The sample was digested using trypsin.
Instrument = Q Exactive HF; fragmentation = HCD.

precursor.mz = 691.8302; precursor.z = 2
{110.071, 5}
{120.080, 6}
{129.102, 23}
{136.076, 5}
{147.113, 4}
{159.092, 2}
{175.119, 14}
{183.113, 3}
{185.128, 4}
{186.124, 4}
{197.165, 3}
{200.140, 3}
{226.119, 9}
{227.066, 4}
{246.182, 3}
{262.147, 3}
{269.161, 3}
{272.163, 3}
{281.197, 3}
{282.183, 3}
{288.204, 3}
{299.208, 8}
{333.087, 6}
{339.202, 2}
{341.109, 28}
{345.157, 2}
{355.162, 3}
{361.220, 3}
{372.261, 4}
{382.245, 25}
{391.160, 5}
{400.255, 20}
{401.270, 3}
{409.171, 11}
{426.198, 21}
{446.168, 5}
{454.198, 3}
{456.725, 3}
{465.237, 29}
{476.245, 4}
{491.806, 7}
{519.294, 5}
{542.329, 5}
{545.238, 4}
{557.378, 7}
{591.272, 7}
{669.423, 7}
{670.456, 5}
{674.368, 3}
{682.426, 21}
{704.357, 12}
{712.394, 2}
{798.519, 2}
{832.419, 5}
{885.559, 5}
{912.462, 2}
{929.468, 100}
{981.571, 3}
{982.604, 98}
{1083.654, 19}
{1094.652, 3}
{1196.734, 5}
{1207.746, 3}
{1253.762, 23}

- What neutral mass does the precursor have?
  1381.646 Da, calculated as (m/z − 1.00728) × 2.

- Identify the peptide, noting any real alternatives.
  {"[Gln->pyro-Glu]-QDNIPQLDDVSR": 0.99}

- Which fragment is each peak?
  y1	175.12
y3	361.22
y4	476.25
y5	591.27
y6	704.36
y7	832.42
y8	929.47
y8 2+	465.24
b2	227.07
b3	341.11
b4	454.20
y8-NH3 2+	456.73
a4	426.20
int(IPQ)	339.20

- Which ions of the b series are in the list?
  b2, b3 and b4.

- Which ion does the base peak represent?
  The identity of the m/z 929.468 peak is y8: the last 8 residues (PQLDDVSR), charge 1+.

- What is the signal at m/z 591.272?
  The signal at m/z 591.272 is annotated y5: the last 5 residues (DDVSR), charge 1+.